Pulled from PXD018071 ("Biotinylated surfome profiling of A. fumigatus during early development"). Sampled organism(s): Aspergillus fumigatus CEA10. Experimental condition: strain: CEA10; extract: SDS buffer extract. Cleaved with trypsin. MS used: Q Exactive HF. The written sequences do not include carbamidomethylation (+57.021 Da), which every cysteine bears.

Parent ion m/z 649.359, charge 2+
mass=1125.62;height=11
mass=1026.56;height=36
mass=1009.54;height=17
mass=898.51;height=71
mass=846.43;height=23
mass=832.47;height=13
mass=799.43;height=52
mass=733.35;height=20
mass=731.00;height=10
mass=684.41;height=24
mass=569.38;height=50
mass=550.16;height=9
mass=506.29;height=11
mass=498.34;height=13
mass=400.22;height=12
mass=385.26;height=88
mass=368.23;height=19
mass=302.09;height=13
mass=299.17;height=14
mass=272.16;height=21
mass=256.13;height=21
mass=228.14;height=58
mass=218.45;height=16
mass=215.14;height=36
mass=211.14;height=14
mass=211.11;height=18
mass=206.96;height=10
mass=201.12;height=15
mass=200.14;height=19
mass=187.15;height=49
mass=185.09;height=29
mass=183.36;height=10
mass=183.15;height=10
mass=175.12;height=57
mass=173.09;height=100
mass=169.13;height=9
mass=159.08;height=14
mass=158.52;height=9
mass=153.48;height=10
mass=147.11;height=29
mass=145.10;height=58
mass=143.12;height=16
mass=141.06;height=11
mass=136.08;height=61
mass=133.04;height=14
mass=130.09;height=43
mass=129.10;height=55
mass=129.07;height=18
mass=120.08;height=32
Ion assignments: y_1 at 175.12, y_3 at 385.26, y_4 at 498.34, y_5 at 569.38, y_6 at 684.41, y_7 at 799.43, y_8 at 898.51, y_9 at 1026.56, y_10 at 1125.62, b_2 at 173.09, b_3 at 272.16, b_4 at 400.22, y_3-17 at 368.23, y_9-17 at 1009.54, a_2 at 145.10, int. IP-28 at 183.15, int. VQ-28 at 200.14, int. IP at 211.14, int. VQ at 228.14, int. AVQ at 299.17
Matches:
1) TAVQVDDAIPIR: 0.99
Explained intensity: 55% | Cleavages seen: 9 of 11 | Source protein: Coatomer subunit beta (KXV57_008664, A0A8H4HW60) | Position in protein: 675-686 | Order not shown by the fragments: T1-A2, P10-I11